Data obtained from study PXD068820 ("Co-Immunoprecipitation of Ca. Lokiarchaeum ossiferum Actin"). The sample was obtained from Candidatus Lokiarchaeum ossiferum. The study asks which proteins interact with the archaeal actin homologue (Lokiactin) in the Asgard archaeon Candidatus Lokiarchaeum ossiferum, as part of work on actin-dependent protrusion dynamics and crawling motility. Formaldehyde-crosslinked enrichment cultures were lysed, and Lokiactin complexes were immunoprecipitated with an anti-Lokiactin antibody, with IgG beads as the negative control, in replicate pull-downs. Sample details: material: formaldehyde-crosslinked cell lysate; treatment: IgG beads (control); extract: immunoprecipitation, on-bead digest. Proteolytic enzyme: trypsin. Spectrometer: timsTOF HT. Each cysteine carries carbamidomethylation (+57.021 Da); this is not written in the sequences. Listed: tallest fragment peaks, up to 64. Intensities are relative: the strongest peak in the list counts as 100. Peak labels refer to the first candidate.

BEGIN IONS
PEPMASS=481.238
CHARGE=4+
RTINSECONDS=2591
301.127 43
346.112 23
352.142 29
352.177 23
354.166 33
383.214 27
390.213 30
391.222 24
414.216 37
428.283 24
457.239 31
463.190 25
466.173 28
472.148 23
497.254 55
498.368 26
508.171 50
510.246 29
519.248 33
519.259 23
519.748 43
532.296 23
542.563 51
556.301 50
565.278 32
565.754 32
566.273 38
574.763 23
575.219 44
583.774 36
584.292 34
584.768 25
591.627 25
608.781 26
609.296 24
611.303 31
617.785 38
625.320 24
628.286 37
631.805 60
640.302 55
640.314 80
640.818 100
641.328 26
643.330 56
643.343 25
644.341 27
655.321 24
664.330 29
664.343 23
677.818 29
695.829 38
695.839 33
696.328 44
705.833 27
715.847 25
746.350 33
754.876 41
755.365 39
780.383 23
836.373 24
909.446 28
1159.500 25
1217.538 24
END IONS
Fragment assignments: 301.127 [b2]; 414.216 [b3]; 457.239 [NITQ internal]; 497.254 [b4-H2O]; 510.246 [y8-H2O^2]; 519.248 [y8^2]; 556.301 [y4]; 574.763 [y9-H2O^2]; 583.774 [y9^2]; 625.320 [b5-H2O]; 631.805 [b10-NH3^2]; 640.302 [b10^2]; 640.314 [y10^2]; 640.818 [y10^2 iso1]; 643.330 [b5]; 695.829 [y11-NH3^2]; 696.328 [y11-NH3^2 iso1]; 746.350 [y12-NH3^2]; 754.876 [y12^2]; 780.383 [y6]; 909.446 [y7]
Suggested sequence: WNITQLEQEHSMLHR
Match confidence: 0.99
Formula: C83H128N26O25S; Theoretical neutral mass: 1920.9265 Da; Explained intensity: 42%; Cleavages seen: 9 of 14; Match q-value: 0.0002; Organism: Candidatus Lokiarchaeum